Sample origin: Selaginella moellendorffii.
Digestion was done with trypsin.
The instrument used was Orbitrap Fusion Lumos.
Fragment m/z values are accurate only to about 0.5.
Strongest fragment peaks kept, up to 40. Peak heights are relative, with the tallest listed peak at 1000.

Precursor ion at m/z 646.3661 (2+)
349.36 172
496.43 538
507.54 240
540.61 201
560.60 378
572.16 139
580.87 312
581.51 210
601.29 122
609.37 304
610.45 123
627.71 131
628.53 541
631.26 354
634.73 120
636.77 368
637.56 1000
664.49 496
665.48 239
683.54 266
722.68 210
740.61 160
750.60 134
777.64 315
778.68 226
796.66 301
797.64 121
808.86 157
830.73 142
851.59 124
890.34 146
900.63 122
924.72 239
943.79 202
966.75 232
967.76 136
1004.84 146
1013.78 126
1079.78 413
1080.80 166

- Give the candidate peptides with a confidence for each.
  VLLDELIFSSR
Estimated confidence: confident, 99%
Alternatives: none

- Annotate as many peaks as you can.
  349.36 y3, 496.43 y4, 540.61 y9++, 609.37 y5, 610.45 y5 iso1, 637.56 precursor-H2O++, 683.54 b6, 722.68 y6, 796.66 b7, 797.64 b7 iso1, 851.59 y7, 943.79 b8, 966.75 y8, 967.76 y8 iso1, 1079.78 y9, 1080.80 y9 iso1

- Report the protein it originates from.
  FHA domain-containing protein (SELMODRAFT_118632, D8SK23), residues 920 to 930; the same sequence is also encoded elsewhere (other genes: 1).

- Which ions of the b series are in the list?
  b6, b7 and b8.

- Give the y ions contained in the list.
  y3, y4, y5, y6, y7, y8 and y9.

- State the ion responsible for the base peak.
  Peak at m/z 637.56, assigned precursor-H2O++: the whole peptide after loss of water.